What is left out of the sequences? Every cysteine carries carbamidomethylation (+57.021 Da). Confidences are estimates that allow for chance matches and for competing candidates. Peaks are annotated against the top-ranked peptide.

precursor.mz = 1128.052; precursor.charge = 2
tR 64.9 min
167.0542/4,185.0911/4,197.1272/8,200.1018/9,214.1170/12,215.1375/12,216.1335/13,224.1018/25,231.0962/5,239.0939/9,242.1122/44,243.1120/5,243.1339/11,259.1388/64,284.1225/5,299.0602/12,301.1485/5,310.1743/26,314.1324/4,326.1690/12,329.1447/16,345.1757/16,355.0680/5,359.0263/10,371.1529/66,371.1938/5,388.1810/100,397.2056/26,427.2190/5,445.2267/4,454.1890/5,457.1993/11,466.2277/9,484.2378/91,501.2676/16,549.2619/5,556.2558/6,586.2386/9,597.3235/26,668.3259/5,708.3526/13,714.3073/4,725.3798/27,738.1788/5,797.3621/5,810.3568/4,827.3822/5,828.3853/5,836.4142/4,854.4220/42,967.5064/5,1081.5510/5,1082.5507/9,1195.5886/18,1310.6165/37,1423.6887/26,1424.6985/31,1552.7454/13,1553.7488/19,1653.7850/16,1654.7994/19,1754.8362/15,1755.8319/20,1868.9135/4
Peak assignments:
310.1743 → y2+ +YK
397.2056 → y3+ +S
484.2378 → y4+ +S
597.3235 → y5+ +I
725.3798 → y6+ +Q
854.4220 → y7+ +E
967.5064 → y8+ +I
1081.5510 → y9+ +N
1195.5886 → y10+ +N
1310.6165 → y11+ +D
1423.6887 → y12+ +I
1552.7454 → y13+ +E
1653.7850 → y14+ +T
1754.8362 → y15+ +T
259.1388 → b2+ +[+43.0058]-SK
388.1810 → b3+ +E
501.2676 → b4+ +L
466.2277 → y4-H2O+
708.3526 → y6-NH3+
836.4142 → y7-H2O+
242.1122 → b2-NH3+
371.1529 → b3-NH3+
197.1272 → internal LT-H2O
215.1375 → internal LT
231.0962 → internal TE
243.1339 → internal EL
371.1938 → internal IEQ
445.2267 → internal ELTT
457.1993 → internal IDNN
1424.6985 → y12+ isotope
1553.7488 → y13+ isotope
1654.7994 → y14+ isotope
1755.8319 → y15+ isotope
Top hit: [+43.0058]-SKELTTEIDNNIEQISSYK
Confidence: 90%
Also possible: SK[+43.0058]ELTTEIDNNIEQISSYK (prob. 10%)
The doubt is over which residue is modified.
Modifications: carbamylation on the N-terminus | Elemental formula: C95H155N25O38 | Calculated mass: 2254.0965 Da | Share of listed intensity explained: 77% | Protein: Keratin, type I cytoskeletal 10 (KRT10, P13645) | Observed mass: 2254.089 Da | Order taken from the database: S1-K2, Y18-K19

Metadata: Derived from Homo sapiens. Recorded for this sample: strain: HEK293; material: NOX4 co-immunoprecipitate from cell lysate; treatment: bait: anti-NOX4 antibody; mixed: NOX4 overexpressing versus control HEK293 cells; fraction: gel slice 02. The peptides come from proteins digested with trypsin. MS2 fragmentation method: HCD.